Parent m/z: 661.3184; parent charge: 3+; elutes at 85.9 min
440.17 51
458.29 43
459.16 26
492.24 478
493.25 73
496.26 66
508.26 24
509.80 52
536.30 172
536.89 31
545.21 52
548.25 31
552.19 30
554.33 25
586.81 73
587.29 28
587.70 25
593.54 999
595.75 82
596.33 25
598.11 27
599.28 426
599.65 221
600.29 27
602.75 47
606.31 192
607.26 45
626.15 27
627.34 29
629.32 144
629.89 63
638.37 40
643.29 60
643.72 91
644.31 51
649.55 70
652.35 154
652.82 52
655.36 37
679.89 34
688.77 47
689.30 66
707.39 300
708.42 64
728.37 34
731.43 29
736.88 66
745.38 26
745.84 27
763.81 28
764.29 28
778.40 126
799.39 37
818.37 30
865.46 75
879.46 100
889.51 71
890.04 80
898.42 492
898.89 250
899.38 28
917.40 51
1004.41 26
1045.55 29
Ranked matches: {"SVPVDETFEVTATNPYGR": "high"}
Error: -4.8 ppm
Intensity explained: 40%
Taxon: Prymnesium parvum
Annotation:
492.24: y4
493.25: y4 M+1
554.33: y10^2
599.28: a6
606.31: y5
607.26: y5 M+1
627.34: b6
629.32: b12-18^2
707.39: y6
708.42: y6 M+1
728.37: b7
778.40: y7
879.46: y8
898.42: y16^2
1004.41: b9

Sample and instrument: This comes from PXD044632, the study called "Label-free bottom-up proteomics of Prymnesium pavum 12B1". Organism of origin: Prymnesium parvum. Conditions of this sample: strain: 12B1; material: lyophilized cell pellet; extract: tryptic peptides (urea/SDS lysate). Protease: trypsin. The fragmentation method was CID, and the measurements were made on Orbitrap Fusion. Expect fragment mass errors of up to 0.5 m/z.